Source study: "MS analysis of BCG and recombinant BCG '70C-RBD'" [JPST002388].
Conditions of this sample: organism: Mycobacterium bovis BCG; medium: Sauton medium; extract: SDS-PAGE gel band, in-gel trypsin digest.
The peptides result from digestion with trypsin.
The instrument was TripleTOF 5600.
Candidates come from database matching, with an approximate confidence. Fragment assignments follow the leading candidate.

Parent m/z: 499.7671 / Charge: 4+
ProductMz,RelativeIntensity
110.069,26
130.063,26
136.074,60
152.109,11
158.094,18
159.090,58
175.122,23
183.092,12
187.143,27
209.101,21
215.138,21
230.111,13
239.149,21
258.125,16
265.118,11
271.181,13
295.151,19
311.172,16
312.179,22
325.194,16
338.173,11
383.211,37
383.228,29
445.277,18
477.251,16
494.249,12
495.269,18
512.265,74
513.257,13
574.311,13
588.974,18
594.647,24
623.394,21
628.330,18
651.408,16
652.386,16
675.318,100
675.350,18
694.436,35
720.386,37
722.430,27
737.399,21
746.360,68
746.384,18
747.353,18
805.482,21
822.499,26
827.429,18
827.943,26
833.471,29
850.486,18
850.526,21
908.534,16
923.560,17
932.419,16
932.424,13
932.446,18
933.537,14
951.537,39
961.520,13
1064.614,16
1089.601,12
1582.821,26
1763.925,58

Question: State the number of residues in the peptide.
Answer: Its length is 18 residues.

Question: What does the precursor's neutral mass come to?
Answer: Subtract 1.00728 from the m/z and multiply the result by 4: 1995.039 Da.

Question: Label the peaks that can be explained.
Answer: 175.12 -> y1 +R; 312.18 -> y2 +H; 383.21 -> y3 +A; 512.27 -> y4 +E; 675.32 -> y5 +Y; 746.36 -> y6 +A; 932.45 -> y7 +W; 1582.82 -> y14; 827.43 -> y15 2+ +A; 594.65 -> y16 3+ +Q; 628.33 -> y17 3+ +T; 215.14 -> b2 +LT; 951.54 -> b10; 1064.61 -> b11 +I; 158.09 -> y1-NH3; 295.15 -> y2-NH3; 494.25 -> y4-H2O; 1763.93 -> y16-H2O; 805.48 -> b8-H2O; 933.54 -> b10-H2O; 187.14 -> a2; 495.27 -> precursor-H2O 4+; 209.10 -> internal AH; 258.13 -> internal WA; 110.07 -> imm(H); 136.07 -> imm(Y); 159.09 -> imm(W)

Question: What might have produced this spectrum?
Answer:
* LTQAGVRPAGIWAYEAHR (99%)